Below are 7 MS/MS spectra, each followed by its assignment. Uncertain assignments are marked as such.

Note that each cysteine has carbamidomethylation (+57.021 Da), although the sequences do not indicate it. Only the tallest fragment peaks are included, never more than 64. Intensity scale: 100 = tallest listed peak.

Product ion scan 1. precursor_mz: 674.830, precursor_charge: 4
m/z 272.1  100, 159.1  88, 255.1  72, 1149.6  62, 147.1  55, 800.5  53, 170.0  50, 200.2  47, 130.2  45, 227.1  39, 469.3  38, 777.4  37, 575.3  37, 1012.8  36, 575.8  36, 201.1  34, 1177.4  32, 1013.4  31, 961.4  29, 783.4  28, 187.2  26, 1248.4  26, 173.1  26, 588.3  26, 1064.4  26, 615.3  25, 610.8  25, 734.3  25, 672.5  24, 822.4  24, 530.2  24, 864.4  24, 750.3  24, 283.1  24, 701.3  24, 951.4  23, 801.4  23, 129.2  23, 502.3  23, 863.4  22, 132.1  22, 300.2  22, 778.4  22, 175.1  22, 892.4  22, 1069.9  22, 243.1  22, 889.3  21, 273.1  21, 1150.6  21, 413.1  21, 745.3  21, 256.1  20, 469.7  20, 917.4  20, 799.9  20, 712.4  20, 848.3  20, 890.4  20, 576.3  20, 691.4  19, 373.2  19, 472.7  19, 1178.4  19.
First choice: WLTDN(deam)GFDHEFLAPDHQGIEIIK 85%
Fragment ions:
m/z 272.1  100 "a2", 159.1  88 "immonium W", 255.1  72 "unassigned", 1149.6  62 "y10", 147.1  55 "y1", 800.5  53 "y7", 170.0  50 "unassigned", 200.2  47 "unassigned", 130.2  45 "unassigned", 227.1  39 "unassigned", 469.3  38 "y8(2+)", 777.4  37 "unassigned", 575.3  37 "y10(2+)", 1012.8  36 "b17(2+)", 575.8  36 "unassigned", 201.1  34 "unassigned", 1177.4  32 "unassigned", 1013.4  31 "unassigned", 961.4  29 "unassigned", 783.4  28 "y7-NH3", 187.2  26 "y3(2+)", 1248.4  26 "unassigned", 173.1  26 "unassigned", 588.3  26 "unassigned", 1064.4  26 "unassigned", 615.3  25 "y5", 610.8  25 "y11(2+)", 734.3  25 "unassigned", 672.5  24 "y6", 822.4  24 "unassigned", 530.2  24 "unassigned", 864.4  24 "unassigned", 750.3  24 "unassigned", 283.1  24 "unassigned", 701.3  24 "unassigned", 951.4  23 "unassigned", 801.4  23 "y7+i", 129.2  23 "y1-H2O", 502.3  23 "y4", 863.4  22 "unassigned", 132.1  22 "unassigned", 300.2  22 "b2", 778.4  22 "unassigned", 175.1  22 "unassigned", 892.4  22 "unassigned", 1069.9  22 "unassigned", 243.1  22 "y2-NH3", 889.3  21 "unassigned", 273.1  21 "unassigned", 1150.6  21 "y10+i", 413.1  21 "unassigned", 745.3  21 "unassigned", 256.1  20 "unassigned", 469.7  20 "unassigned", 917.4  20 "unassigned", 799.9  20 "y21(3+)", 712.4  20 "unassigned", 848.3  20 "unassigned", 890.4  20 "unassigned", 576.3  20 "unassigned", 691.4  19 "unassigned", 373.2  19 "y3 or a3", 472.7  19 "unassigned", 1178.4  19 "unassigned".

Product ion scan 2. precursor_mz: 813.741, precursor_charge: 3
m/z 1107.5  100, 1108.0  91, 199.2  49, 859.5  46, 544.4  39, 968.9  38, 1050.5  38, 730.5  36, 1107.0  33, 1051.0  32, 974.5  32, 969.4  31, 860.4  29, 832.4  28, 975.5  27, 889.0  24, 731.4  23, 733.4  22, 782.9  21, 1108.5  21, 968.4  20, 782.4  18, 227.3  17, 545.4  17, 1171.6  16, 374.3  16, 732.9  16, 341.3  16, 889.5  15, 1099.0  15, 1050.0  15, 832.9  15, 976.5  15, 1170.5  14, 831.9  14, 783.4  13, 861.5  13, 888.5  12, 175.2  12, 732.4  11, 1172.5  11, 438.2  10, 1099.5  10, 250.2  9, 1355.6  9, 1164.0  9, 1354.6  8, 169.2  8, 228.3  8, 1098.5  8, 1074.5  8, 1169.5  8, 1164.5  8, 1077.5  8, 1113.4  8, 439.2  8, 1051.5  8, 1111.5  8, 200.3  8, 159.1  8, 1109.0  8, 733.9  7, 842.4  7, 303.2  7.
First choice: unknown

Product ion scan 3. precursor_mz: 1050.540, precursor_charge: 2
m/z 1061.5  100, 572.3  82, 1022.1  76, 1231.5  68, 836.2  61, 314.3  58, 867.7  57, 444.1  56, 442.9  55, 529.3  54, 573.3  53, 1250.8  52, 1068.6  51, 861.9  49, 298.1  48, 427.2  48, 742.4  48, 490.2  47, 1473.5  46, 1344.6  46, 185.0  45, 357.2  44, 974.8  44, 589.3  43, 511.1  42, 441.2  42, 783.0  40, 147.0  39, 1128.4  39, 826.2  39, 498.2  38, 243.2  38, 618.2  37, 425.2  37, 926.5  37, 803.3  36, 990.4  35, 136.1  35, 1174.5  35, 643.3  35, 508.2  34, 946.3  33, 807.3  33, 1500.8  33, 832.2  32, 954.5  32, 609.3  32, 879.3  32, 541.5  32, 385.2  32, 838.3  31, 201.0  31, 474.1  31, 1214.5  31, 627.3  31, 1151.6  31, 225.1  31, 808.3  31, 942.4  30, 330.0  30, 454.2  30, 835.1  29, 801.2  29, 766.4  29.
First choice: ALIEAEELGITQENVDDLK 99%
Fragment ions:
m/z 1061.5  100 "y9", 572.3  82 "unassigned", 1022.1  76 "unassigned", 1231.5  68 "y11", 836.2  61 "unassigned", 314.3  58 "unassigned", 867.7  57 "unassigned", 444.1  56 "unassigned", 442.9  55 "unassigned", 529.3  54 "unassigned", 573.3  53 "unassigned", 1250.8  52 "unassigned", 1068.6  51 "unassigned", 861.9  49 "unassigned", 298.1  48 "b3", 427.2  48 "b4", 742.4  48 "unassigned", 490.2  47 "y4", 1473.5  46 "y13", 1344.6  46 "y12", 185.0  45 "b2", 357.2  44 "unassigned", 974.8  44 "unassigned", 589.3  43 "y5", 511.1  42 "unassigned", 441.2  42 "unassigned", 783.0  40 "unassigned", 147.0  39 "y1", 1128.4  39 "unassigned", 826.2  39 "unassigned", 498.2  38 "b5", 243.2  38 "unassigned", 618.2  37 "unassigned", 425.2  37 "unassigned", 926.5  37 "b9", 803.3  36 "unassigned", 990.4  35 "unassigned", 136.1  35 "unassigned", 1174.5  35 "y10", 643.3  35 "unassigned", 508.2  34 "unassigned", 946.3  33 "unassigned", 807.3  33 "unassigned", 1500.8  33 "unassigned", 832.2  32 "y7", 954.5  32 "unassigned", 609.3  32 "b6-H2O", 879.3  32 "unassigned", 541.5  32 "unassigned", 385.2  32 "unassigned", 838.3  31 "unassigned", 201.0  31 "unassigned", 474.1  31 "unassigned", 1214.5  31 "unassigned", 627.3  31 "b6", 1151.6  31 "unassigned", 225.1  31 "unassigned", 808.3  31 "unassigned", 942.4  30 "unassigned", 330.0  30 "unassigned", 454.2  30 "unassigned", 835.1  29 "unassigned", 801.2  29 "unassigned", 766.4  29 "unassigned".

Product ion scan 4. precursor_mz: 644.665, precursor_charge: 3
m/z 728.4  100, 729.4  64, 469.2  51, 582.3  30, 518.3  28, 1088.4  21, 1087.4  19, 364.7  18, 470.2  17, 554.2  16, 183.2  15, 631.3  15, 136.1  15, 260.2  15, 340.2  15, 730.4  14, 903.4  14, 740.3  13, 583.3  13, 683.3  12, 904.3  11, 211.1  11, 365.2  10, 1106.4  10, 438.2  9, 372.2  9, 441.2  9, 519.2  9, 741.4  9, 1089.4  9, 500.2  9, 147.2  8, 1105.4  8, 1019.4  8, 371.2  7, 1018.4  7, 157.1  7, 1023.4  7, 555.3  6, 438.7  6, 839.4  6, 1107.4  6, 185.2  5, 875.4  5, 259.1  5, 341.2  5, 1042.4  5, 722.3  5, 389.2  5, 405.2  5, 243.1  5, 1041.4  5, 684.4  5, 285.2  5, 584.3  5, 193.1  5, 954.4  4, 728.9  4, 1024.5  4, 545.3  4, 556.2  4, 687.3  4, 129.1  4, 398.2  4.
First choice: ALM(ox)HLTGYDSVPIEEIK 99%
Fragment ions:
m/z 728.4  100 "y6", 729.4  64 "unassigned", 469.2  51 "b4", 582.3  30 "b5", 518.3  28 "y4", 1088.4  21 "unassigned", 1087.4  19 "b10-H2O", 364.7  18 "y6(2+)", 470.2  17 "b4+i", 554.2  16 "a5", 183.2  15 "unassigned", 631.3  15 "y5", 136.1  15 "immonium Y", 260.2  15 "y2", 340.2  15 "unassigned", 730.4  14 "unassigned", 903.4  14 "b8", 740.3  13 "b7", 583.3  13 "b5+i", 683.3  12 "b6", 904.3  11 "unassigned", 211.1  11 "unassigned", 365.2  10 "unassigned", 1106.4  10 "unassigned", 438.2  9 "unassigned", 372.2  9 "y3-NH3", 441.2  9 "a4", 519.2  9 "y4+i", 741.4  9 "unassigned", 1089.4  9 "unassigned", 500.2  9 "y4-H2O", 147.2  8 "y1", 1105.4  8 "b10", 1019.4  8 "unassigned", 371.2  7 "y3-H2O", 1018.4  7 "b9", 157.1  7 "a2", 1023.4  7 "unassigned", 555.3  6 "unassigned", 438.7  6 "unassigned", 839.4  6 "unassigned", 1107.4  6 "unassigned", 185.2  5 "b2", 875.4  5 "unassigned", 259.1  5 "unassigned", 341.2  5 "unassigned", 1042.4  5 "unassigned", 722.3  5 "b7-H2O", 389.2  5 "y3", 405.2  5 "unassigned", 243.1  5 "y2-NH3", 1041.4  5 "unassigned", 684.4  5 "b6+i", 285.2  5 "unassigned", 584.3  5 "unassigned", 193.1  5 "unassigned", 954.4  4 "unassigned", 728.9  4 "unassigned", 1024.5  4 "unassigned", 545.3  4 "unassigned", 556.2  4 "unassigned", 687.3  4 "unassigned", 129.1  4 "y1-H2O", 398.2  4 "unassigned".

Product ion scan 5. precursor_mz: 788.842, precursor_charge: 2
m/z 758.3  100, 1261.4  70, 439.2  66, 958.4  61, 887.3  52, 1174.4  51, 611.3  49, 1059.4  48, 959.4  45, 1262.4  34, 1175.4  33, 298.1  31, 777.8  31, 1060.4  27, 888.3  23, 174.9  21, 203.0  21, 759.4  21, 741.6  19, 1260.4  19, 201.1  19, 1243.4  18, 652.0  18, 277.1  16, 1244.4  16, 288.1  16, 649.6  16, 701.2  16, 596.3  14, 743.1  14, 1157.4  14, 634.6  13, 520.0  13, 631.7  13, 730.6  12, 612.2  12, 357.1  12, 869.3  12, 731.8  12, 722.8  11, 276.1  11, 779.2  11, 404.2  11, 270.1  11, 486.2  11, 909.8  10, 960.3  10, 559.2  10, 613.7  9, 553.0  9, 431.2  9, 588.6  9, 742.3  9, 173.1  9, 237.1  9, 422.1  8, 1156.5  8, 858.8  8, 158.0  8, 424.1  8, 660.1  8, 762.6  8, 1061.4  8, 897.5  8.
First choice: DSISN(deam)TAEFGDYTR 90%
Fragment ions:
m/z 758.3  100 "y6", 1261.4  70 "y11", 439.2  66 "y3", 958.4  61 "y8", 887.3  52 "y7", 1174.4  51 "y10", 611.3  49 "y5", 1059.4  48 "y9", 959.4  45 "y8+i", 1262.4  34 "y11+i", 1175.4  33 "y10+i", 298.1  31 "b3-H2O", 777.8  31 "unassigned", 1060.4  27 "y9+i", 888.3  23 "y7+i", 174.9  21 "a2 or y1", 203.0  21 "b2", 759.4  21 "y6+i", 741.6  19 "unassigned", 1260.4  19 "unassigned", 201.1  19 "unassigned", 1243.4  18 "y11-H2O", 652.0  18 "unassigned", 277.1  16 "unassigned", 1244.4  16 "unassigned", 288.1  16 "a3", 649.6  16 "unassigned", 701.2  16 "unassigned", 596.3  14 "unassigned", 743.1  14 "unassigned", 1157.4  14 "y10-NH3", 634.6  13 "unassigned", 520.0  13 "unassigned", 631.7  13 "unassigned", 730.6  12 "unassigned", 612.2  12 "y5+i", 357.1  12 "unassigned", 869.3  12 "y7-H2O", 731.8  12 "unassigned", 722.8  11 "unassigned", 276.1  11 "y2", 779.2  11 "unassigned", 404.2  11 "unassigned", 270.1  11 "unassigned", 486.2  11 "unassigned", 909.8  10 "unassigned", 960.3  10 "unassigned", 559.2  10 "unassigned", 613.7  9 "unassigned", 553.0  9 "unassigned", 431.2  9 "unassigned", 588.6  9 "unassigned", 742.3  9 "unassigned", 173.1  9 "unassigned", 237.1  9 "unassigned", 422.1  8 "y3-NH3", 1156.5  8 "unassigned", 858.8  8 "unassigned", 158.0  8 "unassigned", 424.1  8 "unassigned", 660.1  8 "unassigned", 762.6  8 "unassigned", 1061.4  8 "unassigned", 897.5  8 "unassigned".

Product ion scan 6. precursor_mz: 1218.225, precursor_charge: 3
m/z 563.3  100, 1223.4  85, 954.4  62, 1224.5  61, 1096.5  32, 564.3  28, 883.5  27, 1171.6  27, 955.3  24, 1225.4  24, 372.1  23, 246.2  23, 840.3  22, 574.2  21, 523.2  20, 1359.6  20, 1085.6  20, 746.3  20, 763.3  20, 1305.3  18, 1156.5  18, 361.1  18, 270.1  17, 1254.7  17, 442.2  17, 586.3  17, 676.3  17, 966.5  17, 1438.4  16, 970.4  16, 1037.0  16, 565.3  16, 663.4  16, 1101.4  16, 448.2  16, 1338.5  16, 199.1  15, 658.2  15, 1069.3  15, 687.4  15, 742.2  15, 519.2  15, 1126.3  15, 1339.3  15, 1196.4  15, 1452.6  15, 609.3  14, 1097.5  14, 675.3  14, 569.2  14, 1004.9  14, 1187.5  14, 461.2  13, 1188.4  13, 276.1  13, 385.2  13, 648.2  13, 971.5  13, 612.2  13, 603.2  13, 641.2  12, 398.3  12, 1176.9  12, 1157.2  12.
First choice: DQGFNLANSEAGSTIANADLVLIDPGN(deam)NYSNDDAR 55%; alternatively DQGFNLANSEAGSTIANADLVLIDPGNN(deam)YSNDDAR 30%
Fragment ions (top candidate):
m/z 563.3  100 "unassigned", 1223.4  85 "y11", 954.4  62 "y8", 1224.5  61 "y11+i", 1096.5  32 "unassigned", 564.3  28 "unassigned", 883.5  27 "unassigned", 1171.6  27 "unassigned", 955.3  24 "y8+i", 1225.4  24 "unassigned", 372.1  23 "unassigned", 246.2  23 "y2", 840.3  22 "y7", 574.2  21 "unassigned", 523.2  20 "unassigned", 1359.6  20 "unassigned", 1085.6  20 "unassigned", 746.3  20 "b7", 763.3  20 "unassigned", 1305.3  18 "unassigned", 1156.5  18 "unassigned", 361.1  18 "y3", 270.1  17 "unassigned", 1254.7  17 "unassigned", 442.2  17 "unassigned", 586.3  17 "unassigned", 676.3  17 "unassigned", 966.5  17 "unassigned", 1438.4  16 "unassigned", 970.4  16 "unassigned", 1037.0  16 "unassigned", 565.3  16 "unassigned", 663.4  16 "unassigned", 1101.4  16 "b22(2+)", 448.2  16 "b4", 1338.5  16 "y12", 199.1  15 "unassigned", 658.2  15 "unassigned", 1069.3  15 "y9", 687.4  15 "unassigned", 742.2  15 "unassigned", 519.2  15 "unassigned", 1126.3  15 "y10", 1339.3  15 "unassigned", 1196.4  15 "unassigned", 1452.6  15 "unassigned", 609.3  14 "unassigned", 1097.5  14 "unassigned", 675.3  14 "b6", 569.2  14 "unassigned", 1004.9  14 "unassigned", 1187.5  14 "unassigned", 461.2  13 "unassigned", 1188.4  13 "unassigned", 276.1  13 "unassigned", 385.2  13 "unassigned", 648.2  13 "unassigned", 971.5  13 "unassigned", 612.2  13 "y11(2+)", 603.2  13 "unassigned", 641.2  12 "unassigned", 398.3  12 "unassigned", 1176.9  12 "unassigned", 1157.2  12 "unassigned".

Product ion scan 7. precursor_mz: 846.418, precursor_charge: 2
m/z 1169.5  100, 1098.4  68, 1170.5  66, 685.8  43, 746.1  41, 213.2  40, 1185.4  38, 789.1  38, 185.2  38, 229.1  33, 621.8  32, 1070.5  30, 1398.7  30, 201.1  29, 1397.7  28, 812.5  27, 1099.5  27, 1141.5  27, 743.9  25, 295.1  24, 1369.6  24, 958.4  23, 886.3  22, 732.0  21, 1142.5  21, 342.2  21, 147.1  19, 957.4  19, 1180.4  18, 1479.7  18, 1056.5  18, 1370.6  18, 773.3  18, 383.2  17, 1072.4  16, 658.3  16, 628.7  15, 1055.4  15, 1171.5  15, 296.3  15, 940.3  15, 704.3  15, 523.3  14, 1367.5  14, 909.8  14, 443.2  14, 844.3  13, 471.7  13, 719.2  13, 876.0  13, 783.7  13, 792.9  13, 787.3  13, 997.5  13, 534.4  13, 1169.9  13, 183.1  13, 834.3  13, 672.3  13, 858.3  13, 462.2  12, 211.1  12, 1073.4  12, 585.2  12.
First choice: IVIGEGERDEAPMLY 65%
Fragment ions:
m/z 1169.5  100 "b11", 1098.4  68 "b10", 1170.5  66 "unassigned", 685.8  43 "unassigned", 746.1  41 "unassigned", 213.2  40 "b2", 1185.4  38 "unassigned", 789.1  38 "unassigned", 185.2  38 "a2", 229.1  33 "unassigned", 621.8  32 "unassigned", 1070.5  30 "a10", 1398.7  30 "b13+i", 201.1  29 "unassigned", 1397.7  28 "b13", 812.5  27 "unassigned", 1099.5  27 "b10+i", 1141.5  27 "unassigned", 743.9  25 "unassigned", 295.1  24 "y2", 1369.6  24 "a13", 958.4  23 "unassigned", 886.3  22 "unassigned", 732.0  21 "unassigned", 1142.5  21 "unassigned", 342.2  21 "unassigned", 147.1  19 "unassigned", 957.4  19 "unassigned", 1180.4  18 "y10", 1479.7  18 "y13", 1056.5  18 "unassigned", 1370.6  18 "unassigned", 773.3  18 "unassigned", 383.2  17 "b4", 1072.4  16 "unassigned", 658.3  16 "unassigned", 628.7  15 "unassigned", 1055.4  15 "unassigned", 1171.5  15 "unassigned", 296.3  15 "unassigned", 940.3  15 "unassigned", 704.3  15 "unassigned", 523.3  14 "y4", 1367.5  14 "unassigned", 909.8  14 "unassigned", 443.2  14 "unassigned", 844.3  13 "unassigned", 471.7  13 "unassigned", 719.2  13 "unassigned", 876.0  13 "unassigned", 783.7  13 "unassigned", 792.9  13 "unassigned", 787.3  13 "unassigned", 997.5  13 "unassigned", 534.4  13 "unassigned", 1169.9  13 "unassigned", 183.1  13 "unassigned", 834.3  13 "unassigned", 672.3  13 "unassigned", 858.3  13 "unassigned", 462.2  12 "unassigned", 211.1  12 "unassigned", 1073.4  12 "unassigned", 585.2  12 "b11(2+)".

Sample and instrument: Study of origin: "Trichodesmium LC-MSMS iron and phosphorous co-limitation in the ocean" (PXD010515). The sample was prepared from Trichodesmium erythraeum IMS101. The sample was digested using trypsin. These spectra were measured on Orbitrap Fusion. Expect fragment mass errors of up to 0.5 m/z.